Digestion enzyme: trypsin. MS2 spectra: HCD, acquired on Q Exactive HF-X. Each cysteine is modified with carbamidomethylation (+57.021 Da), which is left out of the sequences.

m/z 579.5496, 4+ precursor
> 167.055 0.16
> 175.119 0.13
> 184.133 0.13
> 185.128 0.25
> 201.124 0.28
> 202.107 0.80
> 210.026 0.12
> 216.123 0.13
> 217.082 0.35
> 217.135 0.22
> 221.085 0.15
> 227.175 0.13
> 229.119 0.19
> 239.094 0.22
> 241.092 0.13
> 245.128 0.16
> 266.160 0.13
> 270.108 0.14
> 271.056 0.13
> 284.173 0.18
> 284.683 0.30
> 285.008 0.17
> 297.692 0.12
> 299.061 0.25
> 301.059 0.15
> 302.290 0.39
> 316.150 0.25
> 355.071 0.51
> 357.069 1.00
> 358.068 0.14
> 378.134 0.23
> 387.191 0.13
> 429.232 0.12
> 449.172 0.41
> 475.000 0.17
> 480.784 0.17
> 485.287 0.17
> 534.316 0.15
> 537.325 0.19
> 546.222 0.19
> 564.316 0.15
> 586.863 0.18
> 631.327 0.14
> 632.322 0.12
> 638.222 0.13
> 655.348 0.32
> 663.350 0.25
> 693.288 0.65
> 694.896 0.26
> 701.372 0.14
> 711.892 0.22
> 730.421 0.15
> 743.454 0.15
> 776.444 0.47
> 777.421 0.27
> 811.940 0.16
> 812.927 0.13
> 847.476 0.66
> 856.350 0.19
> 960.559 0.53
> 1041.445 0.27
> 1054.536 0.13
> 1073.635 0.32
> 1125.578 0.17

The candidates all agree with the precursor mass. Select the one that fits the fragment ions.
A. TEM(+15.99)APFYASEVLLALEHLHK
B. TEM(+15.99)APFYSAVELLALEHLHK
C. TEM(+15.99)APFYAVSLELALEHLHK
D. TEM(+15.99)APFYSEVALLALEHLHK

TEM(+15.99)APFYASEVLLALEHLHK, choice A. Matched ions (b and y): 18 for A, 16 for B, 15 for C and 16 for D.

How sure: near certain, 99%
Ions assigned:
y2-H2O 266.160
y2 284.173
internal SEV 316.150
b3 378.134
internal SEVL 429.232
b4 449.172
y8++ 480.784
y4 534.316
y9++ 537.325
b5 546.222
y10++ 586.863
y5 663.350
b6 693.288
y12++ 694.896
y13++ 730.421
y6 776.444
y14++ 811.940
y7 847.476
b7 856.350
y8 960.559
y9 1073.635